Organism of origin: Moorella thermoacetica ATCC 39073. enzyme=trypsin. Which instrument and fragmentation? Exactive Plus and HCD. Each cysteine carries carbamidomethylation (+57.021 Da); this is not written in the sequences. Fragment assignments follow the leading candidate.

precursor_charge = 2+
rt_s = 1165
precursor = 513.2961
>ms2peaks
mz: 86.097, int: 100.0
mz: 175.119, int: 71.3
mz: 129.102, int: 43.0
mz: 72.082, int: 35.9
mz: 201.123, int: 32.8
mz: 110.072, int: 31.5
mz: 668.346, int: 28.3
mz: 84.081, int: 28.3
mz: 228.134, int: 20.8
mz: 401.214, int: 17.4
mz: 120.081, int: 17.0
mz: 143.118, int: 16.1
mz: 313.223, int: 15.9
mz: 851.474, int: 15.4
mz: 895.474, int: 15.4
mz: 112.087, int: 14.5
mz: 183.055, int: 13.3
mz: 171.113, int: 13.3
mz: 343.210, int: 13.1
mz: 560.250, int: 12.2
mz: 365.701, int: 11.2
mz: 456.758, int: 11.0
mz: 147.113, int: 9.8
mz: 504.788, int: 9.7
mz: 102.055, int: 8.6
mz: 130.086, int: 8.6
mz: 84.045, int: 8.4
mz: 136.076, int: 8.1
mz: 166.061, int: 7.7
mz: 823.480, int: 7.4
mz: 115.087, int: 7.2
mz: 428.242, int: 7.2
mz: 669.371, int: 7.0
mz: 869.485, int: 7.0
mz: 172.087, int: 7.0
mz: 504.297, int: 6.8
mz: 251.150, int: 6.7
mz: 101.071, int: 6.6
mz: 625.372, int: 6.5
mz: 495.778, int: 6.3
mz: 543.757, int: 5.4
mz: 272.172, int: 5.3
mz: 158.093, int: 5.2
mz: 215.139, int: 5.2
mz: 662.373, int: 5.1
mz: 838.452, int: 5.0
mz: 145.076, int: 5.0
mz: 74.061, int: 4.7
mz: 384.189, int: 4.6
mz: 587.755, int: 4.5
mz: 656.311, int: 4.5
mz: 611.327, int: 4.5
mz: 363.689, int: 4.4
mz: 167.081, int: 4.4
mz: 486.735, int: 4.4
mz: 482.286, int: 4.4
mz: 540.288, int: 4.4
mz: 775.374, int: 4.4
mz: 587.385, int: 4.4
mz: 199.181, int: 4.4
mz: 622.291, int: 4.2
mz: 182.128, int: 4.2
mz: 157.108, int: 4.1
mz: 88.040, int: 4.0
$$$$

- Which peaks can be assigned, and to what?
  imm L/I 86.097, y1 175.119, y6-NH3 668.346, b3 228.134, y3 401.214, a2 143.118, b9 851.474, y9-NH3 895.474, imm R-NH3 112.087, b2 171.113, y9++ 456.758, p-NH3++ 504.788, imm E 102.055, imm E-H2O 84.045, a9 823.480, y8++ 428.242, b7 625.372, y1-NH3 158.093, y8-NH3 838.452, y3-NH3 384.189, y5-NH3 611.327, y4-NH3 540.288, y1-H2O 157.108

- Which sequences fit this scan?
  LGGIGARPER 99%

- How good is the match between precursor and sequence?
  The m/z calculates to 513.2962, so the error is -0.1 ppm.

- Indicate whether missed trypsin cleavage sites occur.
  None were missed.

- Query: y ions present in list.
  y1, y3, y8 and y9.